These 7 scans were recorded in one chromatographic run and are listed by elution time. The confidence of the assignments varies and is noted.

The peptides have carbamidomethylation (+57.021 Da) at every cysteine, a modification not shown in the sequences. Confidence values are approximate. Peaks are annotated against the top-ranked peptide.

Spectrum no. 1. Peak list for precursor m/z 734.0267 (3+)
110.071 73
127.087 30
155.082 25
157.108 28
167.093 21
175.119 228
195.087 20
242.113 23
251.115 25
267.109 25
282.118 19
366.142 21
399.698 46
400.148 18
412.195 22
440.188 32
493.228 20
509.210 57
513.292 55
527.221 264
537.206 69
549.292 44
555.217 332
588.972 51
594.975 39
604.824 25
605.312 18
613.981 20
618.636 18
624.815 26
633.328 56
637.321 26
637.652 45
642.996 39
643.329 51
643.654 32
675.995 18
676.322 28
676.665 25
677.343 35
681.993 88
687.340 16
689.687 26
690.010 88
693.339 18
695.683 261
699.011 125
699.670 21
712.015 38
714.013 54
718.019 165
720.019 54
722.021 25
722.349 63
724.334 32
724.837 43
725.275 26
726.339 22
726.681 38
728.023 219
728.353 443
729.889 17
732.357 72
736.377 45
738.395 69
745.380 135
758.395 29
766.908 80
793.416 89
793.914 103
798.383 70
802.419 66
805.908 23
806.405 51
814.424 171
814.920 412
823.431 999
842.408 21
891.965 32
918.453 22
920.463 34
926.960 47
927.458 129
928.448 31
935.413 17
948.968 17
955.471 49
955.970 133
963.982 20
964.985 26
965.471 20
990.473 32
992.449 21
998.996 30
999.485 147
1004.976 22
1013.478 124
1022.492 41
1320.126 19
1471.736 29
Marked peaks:
110.071	immonium H
127.087	internal GP-CO
155.082	internal GP
157.108	y1-H2O
167.093	internal GH-CO
175.119	y1
195.087	internal GH
251.115	internal HP[Oxidation]
282.118	internal SGH
400.148	b5-H2O
527.221	a6
537.206	b6-H2O
555.217	b6
604.824	y11++
624.815	y12-NH3++
633.328	y12++
642.996	y19+++
643.329	y19+++ M+1
695.683	y21+++
725.275	b8
728.023	parent-H2O+++
728.353	parent-NH3+++
729.889	y14-NH3++
738.395	y14++
758.395	y15-NH3++
766.908	y15++
814.424	y16-H2O++
814.920	y16-NH3++
823.431	y16++
842.408	b18++
891.965	y17++
920.463	b19++
935.413	b10
948.968	b20++
955.471	y19-NH3++
963.982	y19++
992.449	b11
1004.976	b21-NH3++
1013.478	b21++
Possible peptides:
* DGTSGHP[Oxidation]GPIGPP[Oxidation]GPRGNRGER (0.65)

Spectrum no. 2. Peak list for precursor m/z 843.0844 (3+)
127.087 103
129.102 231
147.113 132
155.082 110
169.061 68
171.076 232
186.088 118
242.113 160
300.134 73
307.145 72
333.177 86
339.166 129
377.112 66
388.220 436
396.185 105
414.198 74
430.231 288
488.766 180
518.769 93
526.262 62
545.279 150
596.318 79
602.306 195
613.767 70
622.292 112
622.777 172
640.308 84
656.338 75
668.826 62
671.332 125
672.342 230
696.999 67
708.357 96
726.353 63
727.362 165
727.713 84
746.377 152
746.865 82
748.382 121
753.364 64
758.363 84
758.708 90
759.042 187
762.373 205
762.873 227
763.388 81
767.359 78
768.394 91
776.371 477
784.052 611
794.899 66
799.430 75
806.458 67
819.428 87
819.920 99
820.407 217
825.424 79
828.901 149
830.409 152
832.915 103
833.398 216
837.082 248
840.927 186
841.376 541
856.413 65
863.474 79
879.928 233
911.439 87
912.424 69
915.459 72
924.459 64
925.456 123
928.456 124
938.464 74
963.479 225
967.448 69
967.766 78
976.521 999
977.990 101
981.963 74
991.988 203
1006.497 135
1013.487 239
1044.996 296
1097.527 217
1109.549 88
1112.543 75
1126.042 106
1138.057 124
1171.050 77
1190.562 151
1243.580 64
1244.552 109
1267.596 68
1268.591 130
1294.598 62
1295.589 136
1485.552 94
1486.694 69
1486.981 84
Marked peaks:
127.087	a2
155.082	b2
414.198	internal P[Oxidation]GKD
488.766	y10++
545.279	b6
596.318	y6
602.306	b7
671.332	y14-NH3++
708.357	y15++
758.708	y24+++
759.042	y24+++ M+1
767.359	b17-H2O++
776.371	b17++
806.458	y8
837.082	parent-H2O+++
863.474	y9
963.479	y20++
976.521	y10
991.988	y21++
1112.543	b12
Possible peptides:
* GPVGPHGPP[Oxidation]GKDGTSGHP[Oxidation]GPIGP[Oxidation]PGPR (0.20)
* GPVGPHGP[Oxidation]PGKDGTSGHP[Oxidation]GPIGPP[Oxidation]GPR (0.20)
The site of the modification is ambiguous.

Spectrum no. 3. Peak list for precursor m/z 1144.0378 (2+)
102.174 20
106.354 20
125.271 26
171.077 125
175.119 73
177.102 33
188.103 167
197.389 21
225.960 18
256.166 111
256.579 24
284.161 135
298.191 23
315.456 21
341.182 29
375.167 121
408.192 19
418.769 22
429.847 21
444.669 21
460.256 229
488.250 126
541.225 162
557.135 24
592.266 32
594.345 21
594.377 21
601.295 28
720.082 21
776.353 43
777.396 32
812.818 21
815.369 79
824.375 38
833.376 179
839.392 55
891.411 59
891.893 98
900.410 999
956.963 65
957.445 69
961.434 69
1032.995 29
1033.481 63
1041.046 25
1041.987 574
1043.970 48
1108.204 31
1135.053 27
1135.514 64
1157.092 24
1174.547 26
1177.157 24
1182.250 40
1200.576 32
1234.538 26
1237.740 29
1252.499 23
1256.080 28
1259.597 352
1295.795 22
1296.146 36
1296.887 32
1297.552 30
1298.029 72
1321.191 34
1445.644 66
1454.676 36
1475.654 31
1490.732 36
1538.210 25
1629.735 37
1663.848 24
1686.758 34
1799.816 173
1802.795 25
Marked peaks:
171.077	internal P[Oxidation]G
175.119	y1
177.102	a2
284.161	internal P[Oxidation]GL
341.182	internal GLP[Oxidation]G
375.167	b4
460.256	a5
488.250	b5
541.225	internal P[Oxidation]GPSGE
592.266	y6
601.295	b6
776.353	y8
815.369	y17++
833.376	y9
839.392	b18-H2O++
891.411	y19-H2O++
891.893	y19-NH3++
900.410	y19++
956.963	y20++
961.434	y10
1032.995	y22-H2O++
1033.481	y22-NH3++
1041.987	y22++
1135.514	parent-NH3++
1259.597	y13
1445.644	y15
1454.676	b15
1629.735	y17
1686.758	y18
1799.816	y19
Possible peptides:
* GFP[Oxidation]GLP[Oxidation]GPSGEP[Oxidation]GKQGPSGSSGER (0.75)

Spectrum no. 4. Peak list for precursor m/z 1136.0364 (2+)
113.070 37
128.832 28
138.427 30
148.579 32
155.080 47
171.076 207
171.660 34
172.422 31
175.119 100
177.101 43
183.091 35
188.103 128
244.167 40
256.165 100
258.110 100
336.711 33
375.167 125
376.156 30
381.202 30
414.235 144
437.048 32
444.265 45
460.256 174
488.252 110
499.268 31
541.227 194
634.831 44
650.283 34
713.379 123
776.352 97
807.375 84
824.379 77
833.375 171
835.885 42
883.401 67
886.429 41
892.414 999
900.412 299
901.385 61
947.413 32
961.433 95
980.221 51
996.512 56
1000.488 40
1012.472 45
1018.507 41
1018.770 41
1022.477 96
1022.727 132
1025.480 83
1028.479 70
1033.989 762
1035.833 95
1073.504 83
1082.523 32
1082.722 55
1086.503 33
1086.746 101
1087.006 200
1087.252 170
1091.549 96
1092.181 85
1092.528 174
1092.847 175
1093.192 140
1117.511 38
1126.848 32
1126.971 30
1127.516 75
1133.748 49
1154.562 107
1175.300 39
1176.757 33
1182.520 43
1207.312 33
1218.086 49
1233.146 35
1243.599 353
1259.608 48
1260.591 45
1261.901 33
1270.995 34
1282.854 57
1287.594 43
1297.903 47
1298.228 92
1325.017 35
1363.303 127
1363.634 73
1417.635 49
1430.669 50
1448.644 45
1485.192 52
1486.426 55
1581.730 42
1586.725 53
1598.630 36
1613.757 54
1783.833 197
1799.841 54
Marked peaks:
175.119	y1
177.101	a2
375.167	b4
460.256	a5
488.252	b5
541.227	internal P[Oxidation]GPSGE
776.352	y8
807.375	y17++
824.379	b9-H2O
833.375	y9
835.885	y18++
883.401	y19-H2O++
892.414	y19++
961.433	y10
1025.480	y22-NH3++
1028.479	b11
1033.989	y22++
1127.516	parent-NH3++
1182.520	b13
1243.599	y13
1613.757	y17
1783.833	y19
Possible peptides:
* GFP[Oxidation]GLP[Oxidation]GPSGEPGKQGPSGSSGER (0.40)

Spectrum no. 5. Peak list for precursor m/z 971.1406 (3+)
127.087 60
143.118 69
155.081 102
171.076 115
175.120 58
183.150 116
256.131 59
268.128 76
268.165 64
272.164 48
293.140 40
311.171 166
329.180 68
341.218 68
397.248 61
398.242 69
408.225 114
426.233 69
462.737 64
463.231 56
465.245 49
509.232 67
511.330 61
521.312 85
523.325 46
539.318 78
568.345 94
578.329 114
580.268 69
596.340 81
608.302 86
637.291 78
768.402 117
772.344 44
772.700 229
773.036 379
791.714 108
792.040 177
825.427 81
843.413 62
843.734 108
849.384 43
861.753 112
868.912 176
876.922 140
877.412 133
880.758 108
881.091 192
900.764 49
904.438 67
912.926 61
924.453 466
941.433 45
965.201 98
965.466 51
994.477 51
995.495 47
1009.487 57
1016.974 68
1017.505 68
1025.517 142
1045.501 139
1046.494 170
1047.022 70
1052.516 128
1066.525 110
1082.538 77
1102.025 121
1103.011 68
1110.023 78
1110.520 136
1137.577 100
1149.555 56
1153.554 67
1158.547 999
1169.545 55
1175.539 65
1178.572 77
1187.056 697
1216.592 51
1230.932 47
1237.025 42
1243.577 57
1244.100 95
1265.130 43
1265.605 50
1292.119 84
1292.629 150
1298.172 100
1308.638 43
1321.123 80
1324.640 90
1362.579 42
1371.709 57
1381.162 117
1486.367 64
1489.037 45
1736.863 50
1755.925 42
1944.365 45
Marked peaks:
143.118	a2
175.120	y1
256.131	internal TGP
268.128	internal P[Oxidation]GP
268.165	internal GPI
272.164	b3
311.171	b4-H2O
329.180	b4
398.242	a5
408.225	b5-H2O
426.233	b5
509.232	internal P[Oxidation]P[Oxidation]GPAG
521.312	b6-H2O
539.318	b6
568.345	a7
578.329	b7-H2O
596.340	b7
768.402	y8
825.427	y9
868.912	y19++
880.758	y30+++
881.091	y30+++ M+1
904.438	y20++
965.466	parent-NH3+++
1009.487	y11
1016.974	y23++
1045.501	y24++
1066.525	y12
1102.025	y25++
1137.577	y13
1149.555	y26-H2O++
1158.547	y26++
1187.056	y27++
1243.577	y28++
1292.119	y29++
1292.629	y29++ M+1
1324.640	b31-H2O++
Possible peptides:
* GLTGPIGP[Oxidation]P[Oxidation]GPAGAP[Oxidation]GDKGEAGPSGPP[Oxidation]GPTGAR (0.35)
* GLTGPIGP[Oxidation]P[Oxidation]GPAGAPGDKGEAGP[Oxidation]SGPP[Oxidation]GPTGAR (0.25)
The site of the modification is ambiguous.

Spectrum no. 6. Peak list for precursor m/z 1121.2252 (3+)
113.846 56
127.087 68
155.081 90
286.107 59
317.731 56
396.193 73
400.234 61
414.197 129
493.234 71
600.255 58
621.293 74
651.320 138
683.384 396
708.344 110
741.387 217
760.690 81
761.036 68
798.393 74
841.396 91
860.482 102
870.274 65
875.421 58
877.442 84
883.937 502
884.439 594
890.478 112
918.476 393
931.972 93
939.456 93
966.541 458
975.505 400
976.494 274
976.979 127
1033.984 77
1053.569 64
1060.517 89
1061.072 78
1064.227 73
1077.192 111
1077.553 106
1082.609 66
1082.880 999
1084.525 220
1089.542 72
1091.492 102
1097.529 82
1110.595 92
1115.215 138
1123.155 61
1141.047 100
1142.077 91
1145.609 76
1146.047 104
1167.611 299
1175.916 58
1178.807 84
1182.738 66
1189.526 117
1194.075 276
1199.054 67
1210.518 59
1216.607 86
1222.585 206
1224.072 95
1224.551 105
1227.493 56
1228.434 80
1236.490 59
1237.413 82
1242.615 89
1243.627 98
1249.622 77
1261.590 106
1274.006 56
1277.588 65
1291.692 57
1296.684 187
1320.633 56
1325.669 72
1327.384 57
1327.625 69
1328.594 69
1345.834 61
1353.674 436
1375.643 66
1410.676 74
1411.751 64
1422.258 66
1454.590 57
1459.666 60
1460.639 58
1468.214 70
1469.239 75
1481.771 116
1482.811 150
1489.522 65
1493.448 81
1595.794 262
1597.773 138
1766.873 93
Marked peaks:
127.087	internal GP-CO
155.081	internal GP
400.234	y4
414.197	internal P[Oxidation]GDK
651.320	b7
683.384	y7
708.344	b8
741.387	y16++
798.393	b18++
875.421	y19-NH3++
883.937	y19++
884.439	y19++ M+1
918.476	b10
939.456	y20-NH3++
966.541	y10
975.505	b11
976.494	y21++
1053.569	y11
1060.517	y23++
1082.880	y36+++
1110.595	y12
1115.215	parent-H2O+++
1146.047	b26-H2O++
1167.611	y13
1194.075	y26++
1222.585	y27++
1242.615	b14
1243.627	b14 M+1
1353.674	y15
1481.771	y16
1595.794	b18
1766.873	y19
Possible peptides:
* DGPRGPAGPIGPP[Oxidation]GPAGQP[Oxidation]GDKGEGGSP[Oxidation]GLP[Oxidation]GIAGPR (0.35)

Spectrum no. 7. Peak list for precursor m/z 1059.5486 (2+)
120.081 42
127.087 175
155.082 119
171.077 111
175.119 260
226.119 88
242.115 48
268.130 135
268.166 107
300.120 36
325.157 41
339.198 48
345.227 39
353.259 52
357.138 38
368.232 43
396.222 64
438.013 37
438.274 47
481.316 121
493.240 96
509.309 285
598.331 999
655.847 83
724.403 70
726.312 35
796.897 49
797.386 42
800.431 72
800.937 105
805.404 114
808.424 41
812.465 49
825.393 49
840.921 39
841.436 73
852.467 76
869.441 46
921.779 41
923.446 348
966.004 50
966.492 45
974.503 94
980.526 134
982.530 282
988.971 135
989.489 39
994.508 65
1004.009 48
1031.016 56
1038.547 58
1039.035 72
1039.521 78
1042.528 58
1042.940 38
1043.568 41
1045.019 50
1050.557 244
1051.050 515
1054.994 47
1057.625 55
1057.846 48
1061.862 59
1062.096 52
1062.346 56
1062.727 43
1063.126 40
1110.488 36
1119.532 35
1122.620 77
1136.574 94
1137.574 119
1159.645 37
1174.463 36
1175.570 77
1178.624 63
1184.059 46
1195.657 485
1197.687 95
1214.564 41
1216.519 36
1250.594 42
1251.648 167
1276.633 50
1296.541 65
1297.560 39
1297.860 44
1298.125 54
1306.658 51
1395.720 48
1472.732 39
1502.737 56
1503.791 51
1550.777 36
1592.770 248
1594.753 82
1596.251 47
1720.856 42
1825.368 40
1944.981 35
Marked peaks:
127.087	internal GP-CO
155.082	internal GP
171.077	internal P[Oxidation]G
175.119	y1
242.115	internal GAP[Oxidation]
268.130	internal P[Oxidation]GP
268.166	b3
300.120	internal P[Oxidation]GE
345.227	y3
438.274	b5
481.316	a6
509.309	b6
598.331	y12++
655.847	y13++
796.897	y16-NH3++
805.404	y16++
808.424	b9
812.465	y8
840.921	y17++
852.467	y9-NH3
869.441	y18++
923.446	b10
974.503	y20++
982.530	y10
994.508	y21-NH3++
1050.557	parent-H2O++
1051.050	parent-NH3++
1136.574	b12
1137.574	b12 M+1
1178.624	y12-NH3
1195.657	y12
1592.770	y16-NH3
Possible peptides:
* LGPLGAP[Oxidation]GEDGRP[Oxidation]GPP[Oxidation]GSIGIR (0.70)

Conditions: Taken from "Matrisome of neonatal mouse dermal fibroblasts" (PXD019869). Biological source: Mus musculus. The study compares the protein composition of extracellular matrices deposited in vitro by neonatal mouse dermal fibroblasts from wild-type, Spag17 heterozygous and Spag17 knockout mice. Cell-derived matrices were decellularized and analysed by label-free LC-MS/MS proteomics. Conditions of this sample: material: extracellular matrix deposited by neonatal dermal fibroblasts; genotype: wild type; extract: decellularized matrix, urea solubilized, deglycosylated, Lys-C/trypsin digest. Peptides were generated by digestion with trypsin. Mass spectrometer: LTQ Orbitrap Velos.